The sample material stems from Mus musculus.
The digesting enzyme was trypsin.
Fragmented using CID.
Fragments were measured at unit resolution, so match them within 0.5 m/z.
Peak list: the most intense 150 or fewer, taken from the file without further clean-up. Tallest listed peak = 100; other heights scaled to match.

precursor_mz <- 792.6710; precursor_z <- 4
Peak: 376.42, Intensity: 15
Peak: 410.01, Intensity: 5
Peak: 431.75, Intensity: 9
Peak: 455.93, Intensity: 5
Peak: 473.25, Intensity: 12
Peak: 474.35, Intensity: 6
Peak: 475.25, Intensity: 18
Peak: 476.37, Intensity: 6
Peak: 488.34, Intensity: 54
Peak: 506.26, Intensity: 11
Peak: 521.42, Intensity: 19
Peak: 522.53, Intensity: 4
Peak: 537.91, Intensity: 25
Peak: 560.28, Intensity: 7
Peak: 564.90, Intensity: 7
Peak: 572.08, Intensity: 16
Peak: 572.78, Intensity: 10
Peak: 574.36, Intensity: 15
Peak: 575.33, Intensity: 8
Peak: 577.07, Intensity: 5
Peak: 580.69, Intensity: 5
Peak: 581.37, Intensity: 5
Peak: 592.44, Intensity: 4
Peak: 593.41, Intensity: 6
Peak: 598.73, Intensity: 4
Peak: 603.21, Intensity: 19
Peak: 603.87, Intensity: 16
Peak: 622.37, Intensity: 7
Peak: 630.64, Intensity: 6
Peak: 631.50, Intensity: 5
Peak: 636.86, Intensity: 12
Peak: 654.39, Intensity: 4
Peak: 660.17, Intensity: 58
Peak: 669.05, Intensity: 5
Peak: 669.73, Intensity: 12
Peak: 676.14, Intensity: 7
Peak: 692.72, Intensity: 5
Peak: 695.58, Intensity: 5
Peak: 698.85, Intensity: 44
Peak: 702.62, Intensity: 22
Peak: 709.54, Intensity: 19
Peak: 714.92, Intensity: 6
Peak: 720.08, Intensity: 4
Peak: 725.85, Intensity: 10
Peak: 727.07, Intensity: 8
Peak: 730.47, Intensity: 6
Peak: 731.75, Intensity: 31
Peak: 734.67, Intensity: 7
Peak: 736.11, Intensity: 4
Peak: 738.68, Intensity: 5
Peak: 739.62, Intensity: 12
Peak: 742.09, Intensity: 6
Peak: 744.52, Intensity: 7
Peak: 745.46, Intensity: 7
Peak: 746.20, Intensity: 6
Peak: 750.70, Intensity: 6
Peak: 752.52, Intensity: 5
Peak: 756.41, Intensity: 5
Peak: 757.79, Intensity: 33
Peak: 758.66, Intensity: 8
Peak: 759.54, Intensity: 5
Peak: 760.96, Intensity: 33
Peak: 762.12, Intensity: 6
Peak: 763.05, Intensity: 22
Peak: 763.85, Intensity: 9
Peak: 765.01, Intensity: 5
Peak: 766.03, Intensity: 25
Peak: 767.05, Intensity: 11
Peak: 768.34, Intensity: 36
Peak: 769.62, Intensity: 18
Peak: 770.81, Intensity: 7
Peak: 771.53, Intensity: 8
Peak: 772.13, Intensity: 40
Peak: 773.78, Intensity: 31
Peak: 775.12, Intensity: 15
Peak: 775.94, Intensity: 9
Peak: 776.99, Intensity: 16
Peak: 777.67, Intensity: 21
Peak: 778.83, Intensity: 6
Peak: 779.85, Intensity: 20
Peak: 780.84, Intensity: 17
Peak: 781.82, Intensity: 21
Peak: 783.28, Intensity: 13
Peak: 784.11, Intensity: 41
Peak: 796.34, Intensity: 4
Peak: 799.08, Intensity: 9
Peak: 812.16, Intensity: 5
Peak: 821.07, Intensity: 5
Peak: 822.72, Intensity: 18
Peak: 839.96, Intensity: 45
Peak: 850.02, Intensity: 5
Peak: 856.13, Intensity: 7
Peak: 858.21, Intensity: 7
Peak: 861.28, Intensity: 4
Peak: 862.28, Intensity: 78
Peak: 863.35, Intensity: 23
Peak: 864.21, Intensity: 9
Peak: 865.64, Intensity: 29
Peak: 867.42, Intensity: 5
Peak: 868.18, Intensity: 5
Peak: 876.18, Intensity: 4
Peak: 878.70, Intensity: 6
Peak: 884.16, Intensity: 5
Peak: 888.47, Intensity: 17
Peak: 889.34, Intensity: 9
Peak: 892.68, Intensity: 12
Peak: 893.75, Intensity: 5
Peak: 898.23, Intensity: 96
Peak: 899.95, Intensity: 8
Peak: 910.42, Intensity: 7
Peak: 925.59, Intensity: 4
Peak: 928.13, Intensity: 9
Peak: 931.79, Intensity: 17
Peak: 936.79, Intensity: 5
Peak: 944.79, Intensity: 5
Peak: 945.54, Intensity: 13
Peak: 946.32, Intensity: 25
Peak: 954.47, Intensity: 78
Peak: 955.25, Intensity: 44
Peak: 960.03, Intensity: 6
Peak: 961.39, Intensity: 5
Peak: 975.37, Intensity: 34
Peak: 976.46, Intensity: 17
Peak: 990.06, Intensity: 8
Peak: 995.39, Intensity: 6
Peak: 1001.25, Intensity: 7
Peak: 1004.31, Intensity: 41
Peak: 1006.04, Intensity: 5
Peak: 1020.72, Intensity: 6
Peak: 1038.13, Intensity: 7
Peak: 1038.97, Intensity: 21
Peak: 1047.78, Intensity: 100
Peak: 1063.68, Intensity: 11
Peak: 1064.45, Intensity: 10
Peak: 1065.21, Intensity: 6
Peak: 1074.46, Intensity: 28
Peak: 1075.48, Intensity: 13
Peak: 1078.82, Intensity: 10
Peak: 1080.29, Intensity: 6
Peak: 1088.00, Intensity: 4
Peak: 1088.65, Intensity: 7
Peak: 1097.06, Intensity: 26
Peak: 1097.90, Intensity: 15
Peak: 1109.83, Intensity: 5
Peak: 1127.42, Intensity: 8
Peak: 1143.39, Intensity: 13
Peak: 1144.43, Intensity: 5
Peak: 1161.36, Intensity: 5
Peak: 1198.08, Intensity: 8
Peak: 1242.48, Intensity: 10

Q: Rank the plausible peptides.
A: [TMT6plex]-METGDVIVSVNDTC[Carbamidomethyl]VLGHTHAQVVK[TMT6plex]
Match confidence: 99%

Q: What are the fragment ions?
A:
y2: 475.25
y2 iso1: 476.37
y3: 574.36
y17+++: 698.85
y11++: 709.54
y18+++: 731.75
y13++: 839.96
b6: 862.28
b6 iso1: 863.35
y6: 910.42
y15++: 954.47
b7: 975.37
b7 iso1: 976.46
y16++: 1004.31
y17++: 1047.78
b8: 1074.46
b8 iso1: 1075.48
y18++: 1097.06
b10-H2O: 1242.48

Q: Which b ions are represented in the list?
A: b6, b7 and b8.

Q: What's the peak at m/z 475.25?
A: Assignment for m/z 475.25: y2, i.e. the last 2 residues (VK), charge 1+.

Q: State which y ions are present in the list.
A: y2, y3, y6, y11, y13, y15, y16, y17 and y18.